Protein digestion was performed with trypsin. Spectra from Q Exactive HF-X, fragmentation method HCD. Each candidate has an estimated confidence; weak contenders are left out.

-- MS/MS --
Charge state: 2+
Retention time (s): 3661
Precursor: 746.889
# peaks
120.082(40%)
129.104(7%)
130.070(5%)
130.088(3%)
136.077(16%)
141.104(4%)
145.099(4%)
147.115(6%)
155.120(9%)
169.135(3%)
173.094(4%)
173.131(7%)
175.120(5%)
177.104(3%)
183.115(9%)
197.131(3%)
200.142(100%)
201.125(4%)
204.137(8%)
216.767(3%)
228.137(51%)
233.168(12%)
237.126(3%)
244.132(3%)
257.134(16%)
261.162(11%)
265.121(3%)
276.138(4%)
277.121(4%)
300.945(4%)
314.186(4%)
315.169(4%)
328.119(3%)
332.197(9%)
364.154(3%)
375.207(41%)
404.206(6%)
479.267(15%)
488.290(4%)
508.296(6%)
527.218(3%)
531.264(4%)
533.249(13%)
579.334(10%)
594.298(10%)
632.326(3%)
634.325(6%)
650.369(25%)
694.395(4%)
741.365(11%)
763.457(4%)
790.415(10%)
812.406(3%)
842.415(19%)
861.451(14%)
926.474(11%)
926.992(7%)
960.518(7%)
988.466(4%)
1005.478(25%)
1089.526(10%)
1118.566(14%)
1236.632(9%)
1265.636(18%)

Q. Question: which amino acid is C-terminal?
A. It is lysine (K).

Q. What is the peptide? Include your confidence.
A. NIFLYTFDFQGK [0.99]

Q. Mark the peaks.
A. 200.142 a2, 228.137 b2, 375.207 b3, 120.082 immonium F, 1005.478 y8, 842.415 y7, 1265.636 y10, 136.077 immonium Y, 479.267 y4, 1118.566 y9, 233.168 int IF-CO, 261.162 int IF, 741.365 y6, 594.298 y5, 332.197 y3, 204.137 y2, 129.104 y1-H2O, 147.115 y1, 634.325 b5-NH3, 488.290 b4, 314.186 y3-H2O, 276.138 int FQ, 315.169 y3-NH3, 364.154 int TFD, 527.218 int YTFD, 265.121 int YT, 130.088 y1-NH3, 237.126 int YT-CO

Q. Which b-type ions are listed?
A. b2, b3 and b4.

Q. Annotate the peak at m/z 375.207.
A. The ion b3 accounts for m/z 375.207: the first 3 residues (NIF), charge 1+.

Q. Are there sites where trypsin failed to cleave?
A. Missed cleavages: none.

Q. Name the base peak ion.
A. The peak at m/z 200.142 belongs to a2, i.e. the first 2 residues (NI), charge 1+, minus CO.